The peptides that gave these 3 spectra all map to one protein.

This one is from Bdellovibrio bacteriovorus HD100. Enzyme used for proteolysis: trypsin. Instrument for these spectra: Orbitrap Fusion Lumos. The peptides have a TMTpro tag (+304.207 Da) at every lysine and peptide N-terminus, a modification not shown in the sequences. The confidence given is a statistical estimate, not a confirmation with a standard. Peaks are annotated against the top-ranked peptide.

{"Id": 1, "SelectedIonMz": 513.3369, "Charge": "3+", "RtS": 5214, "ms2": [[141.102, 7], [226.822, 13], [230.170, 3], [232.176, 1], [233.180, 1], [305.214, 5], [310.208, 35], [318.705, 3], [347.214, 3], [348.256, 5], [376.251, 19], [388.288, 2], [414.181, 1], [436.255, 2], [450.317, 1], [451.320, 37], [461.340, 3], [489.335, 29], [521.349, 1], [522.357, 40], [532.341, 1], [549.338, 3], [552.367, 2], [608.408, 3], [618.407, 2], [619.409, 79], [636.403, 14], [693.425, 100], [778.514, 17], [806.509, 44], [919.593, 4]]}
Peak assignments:
| m/z | ion |
|---|---|
| 451.320 | y1 |
| 522.357 | y2 |
| 619.409 | y3 |
| 310.208 | y3²⁺ |
| 376.251 | b1 |
| 489.335 | b2 |
| 636.403 | b3 |
| 693.425 | b4 |
| 806.509 | b5 |
| 919.593 | b6 |
| 348.256 | a1 |
| 461.340 | a2 |
| 608.408 | a3 |
| 778.514 | a5 |
| 305.214 | intact tag |
Leading candidate: ALFGIIPAK
Assignment confidence: 0.99

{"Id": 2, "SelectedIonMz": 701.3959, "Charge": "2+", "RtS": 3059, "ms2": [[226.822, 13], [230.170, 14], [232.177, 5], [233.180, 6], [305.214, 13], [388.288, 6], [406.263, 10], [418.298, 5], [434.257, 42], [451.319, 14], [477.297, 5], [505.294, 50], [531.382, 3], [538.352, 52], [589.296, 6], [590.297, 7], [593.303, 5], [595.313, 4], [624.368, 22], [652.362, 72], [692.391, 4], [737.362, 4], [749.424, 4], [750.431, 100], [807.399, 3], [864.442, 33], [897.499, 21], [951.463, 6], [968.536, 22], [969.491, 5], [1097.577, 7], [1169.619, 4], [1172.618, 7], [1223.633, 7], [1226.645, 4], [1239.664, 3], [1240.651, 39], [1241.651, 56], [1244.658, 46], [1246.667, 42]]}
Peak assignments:
| m/z | ion |
|---|---|
| 451.319 | y1 |
| 538.352 | y2 |
| 750.431 | y4 |
| 897.499 | y5 |
| 968.536 | y6 |
| 434.257 | b1 |
| 505.294 | b2 |
| 652.362 | b3 |
| 864.442 | b5 |
| 406.263 | a1 |
| 477.297 | a2 |
| 624.368 | a3 |
| 692.391 | parent-H2O²⁺ |
| 305.214 | intact tag |
Leading candidate: EAFPDSK
Assignment confidence: 0.99

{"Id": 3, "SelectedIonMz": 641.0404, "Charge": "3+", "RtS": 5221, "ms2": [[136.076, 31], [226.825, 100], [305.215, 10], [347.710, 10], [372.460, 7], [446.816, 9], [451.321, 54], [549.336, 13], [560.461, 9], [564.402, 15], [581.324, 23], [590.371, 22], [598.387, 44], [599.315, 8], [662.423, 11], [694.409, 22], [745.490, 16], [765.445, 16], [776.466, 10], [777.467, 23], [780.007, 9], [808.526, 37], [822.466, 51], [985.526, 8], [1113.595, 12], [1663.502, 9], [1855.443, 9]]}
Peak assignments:
| m/z | ion |
|---|---|
| 451.321 | y1 |
| 598.387 | y2 |
| 808.526 | y4 |
| 581.324 | b2 |
| 694.409 | b3 |
| 765.445 | b4 |
| 822.466 | b5 |
| 985.526 | b6 |
| 1113.595 | b7 |
| 136.076 | Y immonium |
| 305.215 | intact tag |
Leading candidate: FELAGYQPLFK
Assignment confidence: 0.99

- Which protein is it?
  CcpA protein (ccpA, Q6MPF1).

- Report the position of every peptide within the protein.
  ALFGIIPAK (49-57), FELAGYQPLFK (165-175), EAFPDSK (176-182).

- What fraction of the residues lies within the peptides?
  That is 27 of 362 residues, so 7%.